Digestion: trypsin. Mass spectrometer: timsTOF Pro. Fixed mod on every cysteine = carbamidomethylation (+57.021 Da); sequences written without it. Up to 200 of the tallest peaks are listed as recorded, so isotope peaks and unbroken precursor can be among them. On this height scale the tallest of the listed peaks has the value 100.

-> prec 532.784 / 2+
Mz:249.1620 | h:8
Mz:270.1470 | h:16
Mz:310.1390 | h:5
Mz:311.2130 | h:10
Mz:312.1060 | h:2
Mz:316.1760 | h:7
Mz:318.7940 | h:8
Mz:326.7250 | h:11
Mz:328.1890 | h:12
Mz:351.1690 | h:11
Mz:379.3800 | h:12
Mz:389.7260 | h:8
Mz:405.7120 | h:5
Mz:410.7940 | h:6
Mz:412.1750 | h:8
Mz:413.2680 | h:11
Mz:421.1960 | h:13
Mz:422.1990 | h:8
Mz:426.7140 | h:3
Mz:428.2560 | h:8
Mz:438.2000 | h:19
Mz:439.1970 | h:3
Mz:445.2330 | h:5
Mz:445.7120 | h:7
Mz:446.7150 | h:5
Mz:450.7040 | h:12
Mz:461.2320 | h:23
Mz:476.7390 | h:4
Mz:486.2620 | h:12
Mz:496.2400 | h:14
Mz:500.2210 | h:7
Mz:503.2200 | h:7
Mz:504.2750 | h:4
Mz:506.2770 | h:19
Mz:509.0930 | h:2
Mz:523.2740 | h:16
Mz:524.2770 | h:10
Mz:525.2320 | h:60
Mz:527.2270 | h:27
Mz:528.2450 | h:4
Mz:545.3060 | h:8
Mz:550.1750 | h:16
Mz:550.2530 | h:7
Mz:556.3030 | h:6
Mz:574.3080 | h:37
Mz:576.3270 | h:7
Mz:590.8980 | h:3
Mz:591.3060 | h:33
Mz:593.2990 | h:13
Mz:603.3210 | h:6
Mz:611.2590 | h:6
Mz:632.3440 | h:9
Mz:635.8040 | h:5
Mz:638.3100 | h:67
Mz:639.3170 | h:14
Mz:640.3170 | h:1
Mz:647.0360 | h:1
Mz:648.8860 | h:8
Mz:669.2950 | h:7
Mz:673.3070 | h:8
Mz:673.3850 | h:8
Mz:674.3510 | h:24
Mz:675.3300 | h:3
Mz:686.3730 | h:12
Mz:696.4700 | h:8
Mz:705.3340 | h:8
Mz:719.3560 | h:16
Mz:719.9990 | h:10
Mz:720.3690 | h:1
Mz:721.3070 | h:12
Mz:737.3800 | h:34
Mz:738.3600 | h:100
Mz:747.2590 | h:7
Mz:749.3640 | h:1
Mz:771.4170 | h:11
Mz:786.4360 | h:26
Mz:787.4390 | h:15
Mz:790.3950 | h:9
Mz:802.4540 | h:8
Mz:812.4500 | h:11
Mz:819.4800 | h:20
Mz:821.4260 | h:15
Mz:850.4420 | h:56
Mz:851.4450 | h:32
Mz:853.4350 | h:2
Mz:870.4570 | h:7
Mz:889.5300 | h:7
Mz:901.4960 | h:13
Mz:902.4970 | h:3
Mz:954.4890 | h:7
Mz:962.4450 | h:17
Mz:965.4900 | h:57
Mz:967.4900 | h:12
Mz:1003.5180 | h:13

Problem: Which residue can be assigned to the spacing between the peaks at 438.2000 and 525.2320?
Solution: They sit 87.0320 apart, and that matches serine (S) (residue mass 87.0320).

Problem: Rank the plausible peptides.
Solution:
  VDLVISSM[Oxidation]GK (confidence 99%)

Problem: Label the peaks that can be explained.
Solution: 328.1890 -> b3; 351.1690 -> y3; 438.2000 -> y4; 461.2320 -> y5-CH4SO; 525.2320 -> y5; 638.3100 -> y6; 639.3170 -> y6 isotope; 640.3170 -> y6 2nd isotope; 673.3850 -> y7-CH4SO; 720.3690 -> y7-NH3; 737.3800 -> y7; 901.4960 -> y9-CH4SO; 902.4970 -> y9-CH4SO isotope; 965.4900 -> y9

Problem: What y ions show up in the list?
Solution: y3, y4, y5, y6, y7 and y9.

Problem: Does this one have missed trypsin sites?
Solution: Zero missed sites.

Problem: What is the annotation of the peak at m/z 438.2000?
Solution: What appears at m/z 438.2000 is y4, namely the last 4 residues (SMGK), charge 1+.